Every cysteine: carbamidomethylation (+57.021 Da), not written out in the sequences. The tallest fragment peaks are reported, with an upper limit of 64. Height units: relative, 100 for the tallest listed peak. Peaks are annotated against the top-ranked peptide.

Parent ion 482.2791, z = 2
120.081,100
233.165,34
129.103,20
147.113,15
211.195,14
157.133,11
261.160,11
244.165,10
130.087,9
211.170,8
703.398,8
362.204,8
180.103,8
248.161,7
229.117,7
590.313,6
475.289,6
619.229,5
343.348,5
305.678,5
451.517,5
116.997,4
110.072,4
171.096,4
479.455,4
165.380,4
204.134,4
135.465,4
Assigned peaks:
- Imm-F, 120.081
- y1-H2O, 129.103
- y1-NH3, 130.087
- y1, 147.113
- int(ID), 229.117
- a2, 233.165
- y2, 248.161
- b2, 261.160
- y3, 362.204
- y4, 475.289
- y5, 590.313
- y6, 703.398
Top candidate: LFIDINTK
Confidence: firm, 99%
Modifications: none | Error: -0.0 ppm | Explained intensity: 70% | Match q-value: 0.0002 | Protein match: DGQHR domain-containing protein (H16_A3233, Q0K6R3) | Position in protein: 161-168 | Taxon: Cupriavidus necator

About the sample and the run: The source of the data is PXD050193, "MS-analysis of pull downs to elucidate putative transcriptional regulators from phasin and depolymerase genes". The sample was obtained from Cupriavidus necator H16. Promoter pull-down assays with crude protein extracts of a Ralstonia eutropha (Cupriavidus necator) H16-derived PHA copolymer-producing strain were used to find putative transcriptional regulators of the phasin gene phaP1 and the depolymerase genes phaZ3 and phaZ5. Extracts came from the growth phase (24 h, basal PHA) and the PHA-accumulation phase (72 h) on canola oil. Conditions of this sample: strain: Re2058/pCB113 (derived from H16); material: promoter pull-down eluate from crude protein extract; medium: mineral salts medium with canola oil and urea; treatment: promoter DNA pull-down. The protease here was trypsin. Spectrometer: Q Exactive HF. Charge deconvolution was applied to those fragments whose charge was readable.